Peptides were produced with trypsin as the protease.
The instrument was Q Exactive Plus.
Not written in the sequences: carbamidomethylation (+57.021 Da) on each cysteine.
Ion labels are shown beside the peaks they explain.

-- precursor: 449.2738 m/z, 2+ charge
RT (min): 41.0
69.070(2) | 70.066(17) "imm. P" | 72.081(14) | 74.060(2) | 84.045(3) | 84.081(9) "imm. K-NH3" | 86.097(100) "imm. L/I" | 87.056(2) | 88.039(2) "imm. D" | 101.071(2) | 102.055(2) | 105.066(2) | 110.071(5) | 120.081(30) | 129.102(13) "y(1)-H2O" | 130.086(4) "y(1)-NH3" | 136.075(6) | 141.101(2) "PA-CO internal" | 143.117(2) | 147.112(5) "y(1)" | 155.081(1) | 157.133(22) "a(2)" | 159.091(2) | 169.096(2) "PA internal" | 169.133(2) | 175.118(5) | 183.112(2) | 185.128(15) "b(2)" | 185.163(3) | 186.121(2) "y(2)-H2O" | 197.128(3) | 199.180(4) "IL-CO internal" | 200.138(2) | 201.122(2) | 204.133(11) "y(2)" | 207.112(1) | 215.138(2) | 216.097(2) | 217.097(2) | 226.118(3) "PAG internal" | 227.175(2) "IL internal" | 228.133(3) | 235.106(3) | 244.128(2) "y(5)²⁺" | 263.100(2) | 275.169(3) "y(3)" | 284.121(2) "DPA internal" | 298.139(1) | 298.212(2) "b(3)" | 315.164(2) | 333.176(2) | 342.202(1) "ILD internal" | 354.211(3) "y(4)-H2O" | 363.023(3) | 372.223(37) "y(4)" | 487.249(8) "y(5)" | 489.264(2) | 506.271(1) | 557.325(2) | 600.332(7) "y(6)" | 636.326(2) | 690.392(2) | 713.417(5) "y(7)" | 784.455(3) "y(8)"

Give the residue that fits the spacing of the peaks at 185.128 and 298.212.
Spacing 113.084 -> leucine or isoleucine (L/I), residue mass 113.084.

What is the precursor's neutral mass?
Multiplying (m/z − 1.00728) by 2 gives a neutral mass of 896.533 Da.

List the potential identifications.
LAILDPAGK [confident, 99%]

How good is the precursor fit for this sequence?
The calculated m/z comes out at 449.2738, for an error of -0.1 ppm.

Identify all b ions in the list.
b2 and b3.

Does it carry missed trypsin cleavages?
It has none.